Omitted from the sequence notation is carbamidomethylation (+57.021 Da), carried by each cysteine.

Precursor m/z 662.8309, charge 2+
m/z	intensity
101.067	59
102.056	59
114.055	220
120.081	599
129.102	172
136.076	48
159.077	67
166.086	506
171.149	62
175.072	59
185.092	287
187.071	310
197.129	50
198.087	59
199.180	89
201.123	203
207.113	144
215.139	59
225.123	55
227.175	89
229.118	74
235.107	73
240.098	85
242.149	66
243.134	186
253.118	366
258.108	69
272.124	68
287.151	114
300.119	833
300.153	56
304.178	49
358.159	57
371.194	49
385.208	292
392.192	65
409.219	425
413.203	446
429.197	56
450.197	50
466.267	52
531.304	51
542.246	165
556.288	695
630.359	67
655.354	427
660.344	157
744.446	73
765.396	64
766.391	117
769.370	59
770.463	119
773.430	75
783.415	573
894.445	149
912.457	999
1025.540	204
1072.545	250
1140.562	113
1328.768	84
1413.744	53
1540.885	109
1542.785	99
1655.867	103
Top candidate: (ac)-AADIEQVFRSF (secure)
PTMs: acetylation on the N-terminus
Chemical formula: C60H89N15O19
Error: +1.0 ppm
Backbone bonds with an ion: 10 of 10
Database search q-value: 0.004
Organism: Mus musculus
Neutral mass: 1323.647 Da
Order taken from the database: none
Fragment assignments:
* 102.06 = immonium E
* 114.06 = b1
* 120.08 = immonium F
* 159.08 = int AD-CO
* 166.09 = y1
* 185.09 = b2
* 187.07 = int AD
* 201.12 = int DI-CO
* 215.14 = int IE-CO
* 225.12 = int IE-H2O
* 229.12 = int DI
* 235.11 = y2-H2O
* 240.10 = int EQ-H2O
* 243.13 = int IE
* 253.12 = y2
* 258.11 = int EQ
* 272.12 = a3
* 300.12 = b3
* 300.15 = int ADI
* 304.18 = int FR
* 358.16 = int DIE
* 371.19 = int IEQ
* 385.21 = a4
* 392.19 = y3-NH3
* 409.22 = y3
* 413.20 = b4
* 429.20 = int ADIE
* 531.30 = int QVFR
* 542.25 = b5
* 556.29 = y4
* 655.35 = y5
* 766.39 = y6-NH3
* 769.37 = b7
* 783.42 = y6
* 894.45 = y7-H2O
* 912.46 = y7
* 1025.54 = y8
* 1072.55 = b9
* 1140.56 = y9

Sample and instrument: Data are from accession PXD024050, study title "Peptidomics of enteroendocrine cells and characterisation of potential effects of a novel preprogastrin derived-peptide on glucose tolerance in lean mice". Sample from Mus musculus. No protease was used to prepare these peptides. Spectrometer: Q Exactive.